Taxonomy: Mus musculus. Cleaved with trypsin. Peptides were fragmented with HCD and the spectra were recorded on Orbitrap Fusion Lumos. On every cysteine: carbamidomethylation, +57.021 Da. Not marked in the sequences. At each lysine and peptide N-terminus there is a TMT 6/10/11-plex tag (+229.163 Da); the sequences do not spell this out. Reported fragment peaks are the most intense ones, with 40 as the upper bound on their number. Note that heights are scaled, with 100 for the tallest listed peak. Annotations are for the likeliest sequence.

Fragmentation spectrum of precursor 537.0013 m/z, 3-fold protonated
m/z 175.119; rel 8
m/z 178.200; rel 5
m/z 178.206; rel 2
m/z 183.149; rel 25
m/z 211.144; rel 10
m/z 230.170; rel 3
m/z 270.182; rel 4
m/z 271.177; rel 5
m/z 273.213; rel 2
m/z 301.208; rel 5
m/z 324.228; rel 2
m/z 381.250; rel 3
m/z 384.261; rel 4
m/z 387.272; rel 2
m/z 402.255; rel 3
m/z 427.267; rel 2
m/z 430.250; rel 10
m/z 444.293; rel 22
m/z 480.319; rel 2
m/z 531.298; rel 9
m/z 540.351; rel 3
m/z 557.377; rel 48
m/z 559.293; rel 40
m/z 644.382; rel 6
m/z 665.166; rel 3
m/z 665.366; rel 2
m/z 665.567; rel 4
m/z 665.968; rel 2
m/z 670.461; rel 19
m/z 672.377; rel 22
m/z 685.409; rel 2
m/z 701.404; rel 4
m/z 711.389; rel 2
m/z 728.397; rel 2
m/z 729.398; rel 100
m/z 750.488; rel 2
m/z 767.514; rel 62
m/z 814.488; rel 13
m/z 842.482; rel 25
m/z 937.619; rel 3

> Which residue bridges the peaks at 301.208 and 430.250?
The residue mass of glutamate (E) is 129.043, which matches the gap of 129.042.

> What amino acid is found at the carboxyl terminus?
That is arginine (R).

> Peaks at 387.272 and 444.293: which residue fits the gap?
The spacing of 57.021 matches glycine (G), whose residue mass is 57.021.

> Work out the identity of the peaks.
- 175.12: y_1
- 387.27: y_3
- 444.29: y_4
- 557.38: y_5
- 670.46: y_6
- 767.51: y_7
- 384.26: y_7^2
- 937.62: y_9
- 301.21: b_1
- 430.25: b_2
- 559.29: b_3
- 672.38: b_4
- 729.40: b_5
- 842.48: b_6
- 271.18: y_2-NH3
- 427.27: y_4-NH3
- 540.35: y_5-NH3
- 750.49: y_7-NH3
- 711.39: b_5-H2O
- 273.21: a_1
- 402.26: a_2
- 531.30: a_3
- 644.38: a_4
- 701.40: a_5
- 814.49: a_6
- 183.15: int LP-CO
- 211.14: int LP
- 270.18: int LGV
- 324.23: int LPI
- 381.25: int LGLP
- 480.32: int PILGV
- 230.17: intact tag

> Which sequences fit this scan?
AEELGLPILGVLR (99%)

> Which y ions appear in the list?
y1, y3, y4, y5, y6, y7 and y9.

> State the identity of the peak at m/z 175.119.
What appears at m/z 175.119 is y_1, namely the last residue (R), charge 1+.

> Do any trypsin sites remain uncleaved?
No missed sites.